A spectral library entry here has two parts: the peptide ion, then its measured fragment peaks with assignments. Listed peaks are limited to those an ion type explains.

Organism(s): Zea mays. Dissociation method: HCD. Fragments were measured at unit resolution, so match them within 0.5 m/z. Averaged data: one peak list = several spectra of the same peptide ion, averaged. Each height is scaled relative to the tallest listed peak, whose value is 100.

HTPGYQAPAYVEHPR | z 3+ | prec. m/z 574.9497
136.09	54	imm Y
175.18	10	y1
239.19	33	b2
255.21	5	y2-NH3
272.27	24	y2
318.21	10	b3-H2O
342.82	11	b6^2
375.33	7	b4-H2O
393.27	22	b4
394.32	6	b4 isotope
401.00	10	y6^2
409.34	28	y3
410.31	5	y3 isotope
484.99	24	y8^2 or b13^3
517.35	12	b14^3
538.39	44	y4
539.40	11	y4 isotope
556.39	23	b5
637.47	36	y5
638.44	11	y5 isotope
684.42	17	b6
685.42	8	b6 isotope
737.45	19	b7-H2O
738.41	8	b7-H2O isotope
743.19	8	y13^2
755.45	20	b7
756.43	9	b7 isotope
800.55	48	y6
801.51	19	y6 isotope
871.58	34	y7
872.53	13	y7 isotope
923.55	7	b9
951.56	6	y8-NH3
968.62	100	y8
969.61	44	y8 isotope
1039.63	19	y9
1040.62	10	y9 isotope
How sure: 99%

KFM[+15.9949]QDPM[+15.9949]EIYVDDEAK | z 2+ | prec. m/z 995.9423
129.16	93	y1-H2O
136.11	26	imm Y
147.05	48	y1
218.26	66	y2
276.19	20	b2
347.25	25	y3
462.29	54	y4
577.31	66	y5
649.36	25	b5-NH3
666.30	81	b5
667.20	28	b5 isotope
676.32	42	y6
821.42	26	y7-H2O
839.41	56	y7
932.15	100	y15^2
952.58	40	y8
1152.53	36	b9
1315.63	23	b10
1325.64	72	y11
1326.72	32	y11 isotope
How sure: 99%

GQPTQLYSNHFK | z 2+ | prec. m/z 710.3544
129.10	37	y1-H2O
136.13	12	imm Y
147.07	16	y1
169.03	53	b2-NH3
186.08	52	b2
294.20	23	y2
431.27	16	y3
518.79	9	y8^2
528.35	9	y4-NH3
545.38	18	y4
569.61	21	y9^2
597.36	14	a6
618.02	100	y10^2
632.45	40	y5
633.42	9	y5 isotope
795.48	80	y6
796.43	25	y6 isotope
891.54	12	y7-NH3
908.52	64	y7
909.51	27	y7 isotope
1018.60	11	y8-H2O
1019.54	31	y8-NH3
1020.48	16	y8-NH3 isotope
1036.58	35	y8
1037.60	16	y8 isotope
1137.63	30	y9
1138.67	15	y9 isotope
1217.62	16	y10-NH3
1234.66	79	y10
1235.68	41	y10 isotope
How sure: 99%

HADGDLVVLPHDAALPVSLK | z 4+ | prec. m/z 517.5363
147.15	11	y1
181.15	7	a2
209.17	21	b2
260.19	9	y2
272.28	9	y5^2
306.18	7	b3-H2O
324.22	8	b3
347.26	16	y3
478.25	13	b5-H2O
496.25	66	b5
497.20	15	b5 isotope
526.04	61	y10^2
543.46	44	y5
544.46	12	y5 isotope
565.51	13	y11-H2O^2
574.58	100	y11^2
591.34	12	b6-H2O
609.33	94	b6
610.34	26	b6 isotope
631.08	15	y12^2
635.64	7	b12^2
656.58	7	y6
671.11	10	b13^2
680.64	19	y13^2
708.45	21	b7
727.53	8	y7
798.59	16	y8
807.50	9	b8
913.62	42	y9
914.62	19	y9 isotope
1050.70	10	y10
1147.75	14	y11
1148.68	7	y11 isotope
How sure: 99%